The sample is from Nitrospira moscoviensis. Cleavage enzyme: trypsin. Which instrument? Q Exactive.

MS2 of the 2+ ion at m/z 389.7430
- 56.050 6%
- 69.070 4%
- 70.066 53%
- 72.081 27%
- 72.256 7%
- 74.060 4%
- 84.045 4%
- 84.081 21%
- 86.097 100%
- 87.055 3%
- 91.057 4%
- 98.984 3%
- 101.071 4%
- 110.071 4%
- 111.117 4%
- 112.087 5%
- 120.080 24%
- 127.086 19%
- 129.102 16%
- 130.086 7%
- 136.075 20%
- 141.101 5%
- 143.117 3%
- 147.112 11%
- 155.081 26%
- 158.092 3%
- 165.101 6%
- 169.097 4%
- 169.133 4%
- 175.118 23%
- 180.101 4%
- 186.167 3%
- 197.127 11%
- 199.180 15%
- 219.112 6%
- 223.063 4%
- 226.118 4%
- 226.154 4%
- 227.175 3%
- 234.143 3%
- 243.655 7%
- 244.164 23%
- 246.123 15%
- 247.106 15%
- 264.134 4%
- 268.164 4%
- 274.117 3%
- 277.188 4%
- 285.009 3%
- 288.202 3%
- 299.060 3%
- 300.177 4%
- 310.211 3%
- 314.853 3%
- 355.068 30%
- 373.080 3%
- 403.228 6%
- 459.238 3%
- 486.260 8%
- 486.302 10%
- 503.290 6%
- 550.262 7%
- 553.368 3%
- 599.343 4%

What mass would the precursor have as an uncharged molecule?
Applying (m/z − 1.00728) × 2 yields 777.471 Da.

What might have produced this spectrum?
{"GPAPVIPK": "high, 90%"}

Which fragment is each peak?
P immonium at 70.066; V immonium at 72.081; K-NH3 immonium at 84.081; L/I immonium at 86.097; a2 at 127.086; y1-H2O at 129.102; y1-NH3 at 130.086; internal PA-CO at 141.101; y1 at 147.112; b2 at 155.081; internal PA at 169.097; internal PV-CO at 169.133; internal PV at 197.127; b3 at 226.118; y2-H2O at 226.154; y2 at 244.164; internal APV at 268.164; y5++ at 277.188; internal PVI at 310.211; y5 at 553.368

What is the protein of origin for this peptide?
Glutamine-dependent NAD(+) synthetase (nadE, A0A0K2G9R3), residues 488 to 495.

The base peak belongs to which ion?
The signal at m/z 86.097 is annotated L/I immonium: the immonium ion of leucine or isoleucine.

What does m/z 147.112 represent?
The m/z 147.112 peak is y1, meaning the last residue (K), charge 1+.